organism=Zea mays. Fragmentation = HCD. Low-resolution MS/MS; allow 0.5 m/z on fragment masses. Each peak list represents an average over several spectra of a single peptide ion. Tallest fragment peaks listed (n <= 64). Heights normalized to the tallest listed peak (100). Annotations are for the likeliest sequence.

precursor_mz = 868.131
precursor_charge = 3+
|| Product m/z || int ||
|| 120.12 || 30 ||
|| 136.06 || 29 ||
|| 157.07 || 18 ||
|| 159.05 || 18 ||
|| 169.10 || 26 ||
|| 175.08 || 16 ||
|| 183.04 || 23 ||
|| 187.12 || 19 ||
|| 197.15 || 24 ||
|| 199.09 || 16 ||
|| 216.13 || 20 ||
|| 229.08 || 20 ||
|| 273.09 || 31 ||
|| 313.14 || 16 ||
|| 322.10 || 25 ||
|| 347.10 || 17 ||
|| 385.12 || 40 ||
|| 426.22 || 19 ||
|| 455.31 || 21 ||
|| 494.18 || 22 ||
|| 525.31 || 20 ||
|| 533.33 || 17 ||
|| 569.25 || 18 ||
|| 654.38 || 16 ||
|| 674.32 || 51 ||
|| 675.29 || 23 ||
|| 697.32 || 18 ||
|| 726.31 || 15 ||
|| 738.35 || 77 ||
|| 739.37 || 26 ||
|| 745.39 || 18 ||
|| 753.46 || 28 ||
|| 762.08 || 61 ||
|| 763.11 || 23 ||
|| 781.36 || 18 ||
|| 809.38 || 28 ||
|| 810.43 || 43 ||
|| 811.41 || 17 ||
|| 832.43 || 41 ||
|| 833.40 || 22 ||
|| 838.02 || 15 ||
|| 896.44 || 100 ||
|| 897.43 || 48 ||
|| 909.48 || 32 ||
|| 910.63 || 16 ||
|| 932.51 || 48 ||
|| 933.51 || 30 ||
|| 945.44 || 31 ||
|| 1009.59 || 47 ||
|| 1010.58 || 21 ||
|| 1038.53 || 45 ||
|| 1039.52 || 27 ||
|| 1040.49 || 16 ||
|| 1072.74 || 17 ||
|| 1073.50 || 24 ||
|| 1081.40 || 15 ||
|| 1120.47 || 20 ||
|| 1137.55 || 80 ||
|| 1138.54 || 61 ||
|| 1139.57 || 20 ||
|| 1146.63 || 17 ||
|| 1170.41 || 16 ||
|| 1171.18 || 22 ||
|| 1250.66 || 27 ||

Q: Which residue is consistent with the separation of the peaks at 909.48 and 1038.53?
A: Spacing 129.05 -> glutamate (E), residue mass 129.04.

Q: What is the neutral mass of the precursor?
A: It is 2601.371 Da, since (m/z − 1.00728) × 3 gives that value.

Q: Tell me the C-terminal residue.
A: Lysine (K).

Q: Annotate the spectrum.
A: 120.12 [imm. F], 157.07 [b2], 347.10 [y3], 385.12 [b4], 494.18 [y4], 569.25 [y11 2+ or b11 2+], 697.32 [b7], 738.35 [y6], 739.37 [y6 isotope], 762.08 [b15 2+], 809.38 [y7], 810.43 [b8], 811.41 [b8 isotope], 896.44 [y8], 909.48 [b9], 910.63 [b9 isotope], 1009.59 [y9], 1010.58 [y9 isotope], 1038.53 [b10], 1039.52 [b10 isotope], 1120.47 [b11-NH3 or y11-NH3], 1137.55 [y11 or b11], 1250.66 [b12]

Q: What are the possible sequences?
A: VGLDPNTLVEVISQGAISAPM(ox)FSLK
Conf.: 0.99
Could also be: -

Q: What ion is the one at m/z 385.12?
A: Identity of m/z 385.12: b4 - the first 4 residues (VGLD), charge 1+.

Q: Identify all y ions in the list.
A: y3, y4, y6, y7, y8 and y9.